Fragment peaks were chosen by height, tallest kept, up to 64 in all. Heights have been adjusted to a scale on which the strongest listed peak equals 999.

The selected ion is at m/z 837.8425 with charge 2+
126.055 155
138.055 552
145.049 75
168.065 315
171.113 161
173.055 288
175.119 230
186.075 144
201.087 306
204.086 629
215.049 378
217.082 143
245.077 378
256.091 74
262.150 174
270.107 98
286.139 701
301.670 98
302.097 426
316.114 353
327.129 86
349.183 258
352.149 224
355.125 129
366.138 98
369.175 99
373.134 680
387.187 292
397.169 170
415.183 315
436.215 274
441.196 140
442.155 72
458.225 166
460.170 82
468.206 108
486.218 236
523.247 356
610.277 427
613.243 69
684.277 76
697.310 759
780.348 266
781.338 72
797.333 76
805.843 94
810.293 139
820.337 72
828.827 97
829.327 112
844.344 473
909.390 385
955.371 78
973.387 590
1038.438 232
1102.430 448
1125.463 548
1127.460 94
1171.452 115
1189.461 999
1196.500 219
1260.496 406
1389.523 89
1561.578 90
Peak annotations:
| m/z | ion |
|---|---|
| 175.119 | y1 +R |
| 262.150 | y2 +S |
| 349.183 | y3 +S |
| 436.215 | y4 +S |
| 523.247 | y5 +S |
| 610.277 | y6 +S |
| 697.310 | y7 +S |
| 844.344 | y8 +M(+15.99) |
| 973.387 | y9 +E |
| 1102.430 | y10 +E |
| 1189.461 | y11 +S |
| 1260.496 | y12 +A |
| 1561.578 | y15 +GDE |
| 171.113 | b2 +IG |
| 286.139 | b3 +D |
| 415.183 | b4 +E |
| 486.218 | b5 +A |
| 780.348 | y8-CH4SO |
| 909.390 | y9-CH4SO |
| 955.371 | y9-H2O |
| 1038.438 | y10-CH4SO |
| 1125.463 | y11-CH4SO |
| 1171.452 | y11-H2O |
| 1196.500 | y12-CH4SO |
| 397.169 | b4-H2O |
| 468.206 | b5-H2O |
| 684.277 | b7-H2O |
| 387.187 | a4 |
| 458.225 | a5 |
| 805.843 | prec-CH4SO^2 |
| 828.827 | prec-H2O^2 |
| 829.327 | prec-NH3^2 |
| 173.055 | int. GD |
| 201.087 | int. EA |
| 217.082 | int. SE |
| 245.077 | int. DE |
| 302.097 | int. GDE |
| 316.114 | int. DEA |
| 373.134 | int. GDEA |
Sequence: IGDEASEEM(+15.99)SSSSSSR
Confidence in the match: secure, 99%
Competing matches: none
Modified residues: oxidation on M9
Calculated monoisotopic mass: 1673.6686 Da
Error: +1.1 ppm
From protein: Seminal vesicle secretory protein 4 (Svs4, P18419)
Location: 63-78
Protein's organism: Mus musculus
Observed mass: 1673.670 Da

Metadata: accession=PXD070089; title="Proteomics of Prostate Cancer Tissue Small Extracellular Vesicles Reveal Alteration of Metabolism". The sample was taken from Mus musculus. The study compares the proteome of small extracellular vesicles isolated from orthotopic prostate tumours in nude mice with those from normal prostate tissue, to find metabolic changes linked to prostate cancer. Tumours came from implanted luciferase-labelled prostate cancer cells, and tissues were harvested after four weeks. Sample details: material: prostate tissue small extracellular vesicles; extract: ultracentrifugation with iodixanol density cushion. The protein sample was treated with trypsin for digestion. How were the spectra acquired? On Q Exactive HF, using HCD.